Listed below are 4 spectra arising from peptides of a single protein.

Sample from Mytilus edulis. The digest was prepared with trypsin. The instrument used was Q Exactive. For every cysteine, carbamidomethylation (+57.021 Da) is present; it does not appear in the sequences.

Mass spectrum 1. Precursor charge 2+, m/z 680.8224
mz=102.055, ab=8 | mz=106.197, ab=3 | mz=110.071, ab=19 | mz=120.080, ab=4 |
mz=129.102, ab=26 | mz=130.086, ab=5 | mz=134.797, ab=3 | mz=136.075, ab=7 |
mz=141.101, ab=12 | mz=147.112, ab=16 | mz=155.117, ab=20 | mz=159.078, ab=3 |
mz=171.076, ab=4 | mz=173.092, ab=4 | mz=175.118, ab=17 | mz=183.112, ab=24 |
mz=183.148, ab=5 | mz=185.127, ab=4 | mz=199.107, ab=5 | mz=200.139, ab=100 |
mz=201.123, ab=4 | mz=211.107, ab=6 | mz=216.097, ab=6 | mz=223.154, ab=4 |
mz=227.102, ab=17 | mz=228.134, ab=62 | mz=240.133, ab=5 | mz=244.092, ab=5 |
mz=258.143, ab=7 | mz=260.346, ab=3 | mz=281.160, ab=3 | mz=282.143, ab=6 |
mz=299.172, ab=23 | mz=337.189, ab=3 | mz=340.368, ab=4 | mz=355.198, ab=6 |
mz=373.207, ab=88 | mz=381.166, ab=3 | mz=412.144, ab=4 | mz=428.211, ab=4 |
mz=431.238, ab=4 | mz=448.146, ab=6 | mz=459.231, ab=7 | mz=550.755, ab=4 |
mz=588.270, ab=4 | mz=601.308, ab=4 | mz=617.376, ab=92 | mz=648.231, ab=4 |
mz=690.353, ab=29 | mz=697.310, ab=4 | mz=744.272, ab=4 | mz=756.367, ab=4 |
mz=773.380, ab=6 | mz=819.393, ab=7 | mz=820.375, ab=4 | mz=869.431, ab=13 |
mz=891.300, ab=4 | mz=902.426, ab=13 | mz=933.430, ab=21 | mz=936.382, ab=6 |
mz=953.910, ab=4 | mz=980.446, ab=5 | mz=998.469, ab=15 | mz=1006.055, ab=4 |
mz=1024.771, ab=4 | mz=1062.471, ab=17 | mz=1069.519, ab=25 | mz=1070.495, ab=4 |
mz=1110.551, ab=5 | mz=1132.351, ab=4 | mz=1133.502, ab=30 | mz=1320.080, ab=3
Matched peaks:
mz,ion
147.112,y1
373.207,y3
690.353,y6
819.393,y7
933.430,y8
1062.471,y9
1133.502,y10
228.134,b2
299.172,b3
428.211,b4
129.102,y1-H2O
130.086,y1-NH3
258.143,y2-H2O
355.198,y3-H2O
869.431,y8-CH4SO
998.469,y9-CH4SO
1069.519,y10-CH4SO
211.107,b2-NH3
281.160,b3-H2O
282.143,b3-NH3
200.139,a2
185.127,internal-LA
199.107,internal-PE-CO
216.097,internal-EN-CO
227.102,internal-PE
244.092,internal-EN
448.146,internal-NEGM(ox)
102.055,imm(E)
Leading candidate: NLAENEGM(ox)IPEK
Conf.: near certain, 99%

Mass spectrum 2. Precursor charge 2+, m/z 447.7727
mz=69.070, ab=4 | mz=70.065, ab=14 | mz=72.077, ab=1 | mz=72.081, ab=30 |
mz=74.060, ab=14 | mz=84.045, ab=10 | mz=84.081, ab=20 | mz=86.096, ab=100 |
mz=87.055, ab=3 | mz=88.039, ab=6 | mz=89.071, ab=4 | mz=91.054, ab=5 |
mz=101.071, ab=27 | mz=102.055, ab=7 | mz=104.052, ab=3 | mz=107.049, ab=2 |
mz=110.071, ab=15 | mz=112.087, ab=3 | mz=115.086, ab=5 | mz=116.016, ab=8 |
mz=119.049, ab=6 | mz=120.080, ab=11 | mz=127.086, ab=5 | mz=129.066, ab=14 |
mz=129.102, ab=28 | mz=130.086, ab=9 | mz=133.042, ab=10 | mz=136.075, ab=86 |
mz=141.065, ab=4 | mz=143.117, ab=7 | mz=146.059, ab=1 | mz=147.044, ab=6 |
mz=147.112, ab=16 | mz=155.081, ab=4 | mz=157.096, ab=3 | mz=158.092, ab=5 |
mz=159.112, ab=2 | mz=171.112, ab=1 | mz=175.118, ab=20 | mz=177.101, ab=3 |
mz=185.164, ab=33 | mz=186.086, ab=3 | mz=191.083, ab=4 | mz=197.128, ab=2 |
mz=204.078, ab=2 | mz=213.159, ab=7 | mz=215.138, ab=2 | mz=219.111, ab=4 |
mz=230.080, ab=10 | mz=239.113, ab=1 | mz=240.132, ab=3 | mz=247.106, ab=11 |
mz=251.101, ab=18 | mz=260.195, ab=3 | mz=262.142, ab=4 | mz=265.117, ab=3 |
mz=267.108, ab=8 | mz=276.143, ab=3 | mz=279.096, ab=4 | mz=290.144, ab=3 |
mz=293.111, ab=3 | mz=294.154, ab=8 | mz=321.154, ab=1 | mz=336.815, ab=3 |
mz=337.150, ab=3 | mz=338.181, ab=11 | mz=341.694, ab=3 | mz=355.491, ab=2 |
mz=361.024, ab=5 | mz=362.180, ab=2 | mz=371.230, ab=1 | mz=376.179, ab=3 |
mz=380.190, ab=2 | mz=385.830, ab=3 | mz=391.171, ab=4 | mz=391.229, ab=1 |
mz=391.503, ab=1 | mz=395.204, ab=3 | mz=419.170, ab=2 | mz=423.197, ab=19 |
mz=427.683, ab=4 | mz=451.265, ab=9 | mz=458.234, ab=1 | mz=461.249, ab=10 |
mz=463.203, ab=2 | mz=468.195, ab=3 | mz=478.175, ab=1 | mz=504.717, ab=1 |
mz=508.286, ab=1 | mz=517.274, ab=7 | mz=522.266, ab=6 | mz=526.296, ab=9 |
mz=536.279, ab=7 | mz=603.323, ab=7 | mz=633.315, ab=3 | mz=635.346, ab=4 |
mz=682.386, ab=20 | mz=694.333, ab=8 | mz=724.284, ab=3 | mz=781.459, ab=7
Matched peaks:
mz,ion
147.112,y1
260.195,y2
526.296,y4
682.386,y6
341.694,y6++
781.459,y7
391.229,y7++
213.159,b2
635.346,b6
129.102,y1-H2O
130.086,y1-NH3
371.230,y3-H2O
508.286,y4-H2O
185.164,a2
294.154,internal-GVH
362.180,internal-HEI-H2O
380.190,internal-HEI
423.197,internal-GVHE
72.081,imm(V)
84.045,imm(E-H2O)
84.081,imm(K-NH3)
86.096,imm(L/I)
102.055,imm(E)
110.071,imm(H)
Leading candidate: IVGVHEIK
Conf.: very likely, 95%

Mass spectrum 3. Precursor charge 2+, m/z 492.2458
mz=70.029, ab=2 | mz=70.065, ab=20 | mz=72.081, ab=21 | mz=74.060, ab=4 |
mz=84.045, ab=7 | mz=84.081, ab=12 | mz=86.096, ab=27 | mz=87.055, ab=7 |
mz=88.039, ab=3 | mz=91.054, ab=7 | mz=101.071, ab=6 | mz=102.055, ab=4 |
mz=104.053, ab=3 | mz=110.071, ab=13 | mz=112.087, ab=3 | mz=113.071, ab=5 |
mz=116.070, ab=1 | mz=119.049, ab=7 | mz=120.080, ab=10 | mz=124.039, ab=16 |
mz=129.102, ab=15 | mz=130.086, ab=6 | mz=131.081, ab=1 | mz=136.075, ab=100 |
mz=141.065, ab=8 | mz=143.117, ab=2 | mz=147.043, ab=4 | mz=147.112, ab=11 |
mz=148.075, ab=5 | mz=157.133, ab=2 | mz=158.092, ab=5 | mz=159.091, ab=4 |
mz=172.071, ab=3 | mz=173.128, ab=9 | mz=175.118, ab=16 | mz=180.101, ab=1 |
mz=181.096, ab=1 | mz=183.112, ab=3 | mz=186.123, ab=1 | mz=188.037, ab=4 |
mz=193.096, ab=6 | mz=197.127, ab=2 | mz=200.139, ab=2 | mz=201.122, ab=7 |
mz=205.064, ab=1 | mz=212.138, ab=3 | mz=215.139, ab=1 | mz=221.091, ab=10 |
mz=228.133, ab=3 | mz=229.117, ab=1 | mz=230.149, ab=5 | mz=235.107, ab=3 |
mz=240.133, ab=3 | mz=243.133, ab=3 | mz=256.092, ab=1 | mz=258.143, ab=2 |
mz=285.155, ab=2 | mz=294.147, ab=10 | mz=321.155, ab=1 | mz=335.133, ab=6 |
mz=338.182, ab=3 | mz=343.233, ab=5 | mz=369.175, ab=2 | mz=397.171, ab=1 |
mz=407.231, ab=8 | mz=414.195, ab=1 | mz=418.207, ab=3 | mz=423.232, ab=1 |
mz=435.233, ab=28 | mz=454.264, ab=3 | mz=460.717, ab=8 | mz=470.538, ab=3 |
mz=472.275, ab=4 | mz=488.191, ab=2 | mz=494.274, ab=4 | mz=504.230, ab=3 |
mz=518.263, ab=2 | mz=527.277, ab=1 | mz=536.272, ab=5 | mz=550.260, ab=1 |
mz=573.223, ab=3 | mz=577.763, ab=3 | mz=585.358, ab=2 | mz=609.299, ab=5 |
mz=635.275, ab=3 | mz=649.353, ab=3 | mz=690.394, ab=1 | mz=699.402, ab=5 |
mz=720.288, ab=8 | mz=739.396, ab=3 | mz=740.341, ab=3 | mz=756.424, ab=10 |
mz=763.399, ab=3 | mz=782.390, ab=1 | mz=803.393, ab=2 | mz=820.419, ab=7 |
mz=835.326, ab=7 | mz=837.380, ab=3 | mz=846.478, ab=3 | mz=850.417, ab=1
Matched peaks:
mz,ion
147.112,y1
294.147,y2
407.231,y3
536.272,y4
649.353,y5
763.399,y6
820.419,y7
221.091,b2
335.133,b3
837.380,b7
129.102,y1-H2O
130.086,y1-NH3
230.149,y2-CH4SO
343.233,y3-CH4SO
472.275,y4-CH4SO
518.263,y4-H2O
585.358,y5-CH4SO
699.402,y6-CH4SO
756.424,y7-CH4SO
803.393,y7-NH3
193.096,a2
285.155,internal-GNL
414.195,internal-GNLE
84.045,imm(E-H2O)
84.081,imm(K-NH3)
86.096,imm(L/I)
87.055,imm(N)
102.055,imm(E)
104.053,imm(M)
136.075,imm(Y)
Leading candidate: YGNLELM(ox)K
Conf.: near certain, 99%

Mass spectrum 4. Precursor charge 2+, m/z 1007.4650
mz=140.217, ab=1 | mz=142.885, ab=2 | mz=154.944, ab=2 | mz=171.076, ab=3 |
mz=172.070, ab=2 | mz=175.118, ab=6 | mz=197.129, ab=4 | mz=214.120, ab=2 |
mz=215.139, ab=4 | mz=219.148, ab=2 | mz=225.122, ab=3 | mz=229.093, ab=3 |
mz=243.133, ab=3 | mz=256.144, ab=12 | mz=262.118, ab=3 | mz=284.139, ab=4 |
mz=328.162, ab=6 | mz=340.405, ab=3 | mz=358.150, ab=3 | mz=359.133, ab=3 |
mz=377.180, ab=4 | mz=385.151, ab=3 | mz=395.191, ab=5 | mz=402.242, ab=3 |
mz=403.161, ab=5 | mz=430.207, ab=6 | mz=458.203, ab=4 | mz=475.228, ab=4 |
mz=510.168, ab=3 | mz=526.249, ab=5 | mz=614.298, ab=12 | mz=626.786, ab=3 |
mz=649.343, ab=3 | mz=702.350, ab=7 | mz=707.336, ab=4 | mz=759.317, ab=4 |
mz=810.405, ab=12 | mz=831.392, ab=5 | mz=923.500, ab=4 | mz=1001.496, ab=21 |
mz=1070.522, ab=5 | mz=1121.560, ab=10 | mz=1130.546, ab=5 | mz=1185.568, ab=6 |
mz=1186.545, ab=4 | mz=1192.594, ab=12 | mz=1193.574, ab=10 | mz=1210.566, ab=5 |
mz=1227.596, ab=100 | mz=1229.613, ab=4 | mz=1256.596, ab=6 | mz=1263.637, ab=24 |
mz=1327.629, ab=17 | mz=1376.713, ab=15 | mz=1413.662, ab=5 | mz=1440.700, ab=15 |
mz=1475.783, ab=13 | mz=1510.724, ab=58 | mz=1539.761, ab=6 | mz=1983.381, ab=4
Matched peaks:
mz,ion
175.118,y1
402.242,y3
702.350,y6
831.392,y7
1001.496,y9
1130.546,y10
1227.596,y11
614.298,y11++
1413.662,y12
707.336,y12++
1510.724,y13
243.133,b2
403.161,b3
1210.566,y11-NH3
225.122,b2-H2O
385.151,b3-H2O
215.139,a2
172.070,internal-GN
256.144,internal-PW-CO
284.139,internal-PW
526.249,internal-PEGLE
Leading candidate: ELCTPWPEGLEGNEINR
Conf.: near certain, 99%

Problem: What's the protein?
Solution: MRPS35 (MEDL_56066, A0A8S3UMS9).

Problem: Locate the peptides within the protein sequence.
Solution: IVGVHEIK (45-52), NLAENEGMIPEK (104-115), YGNLELMK (116-123), ELCTPWPEGLEGNEINR (144-160).

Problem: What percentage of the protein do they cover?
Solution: 15%, that is 45 of 310 residues.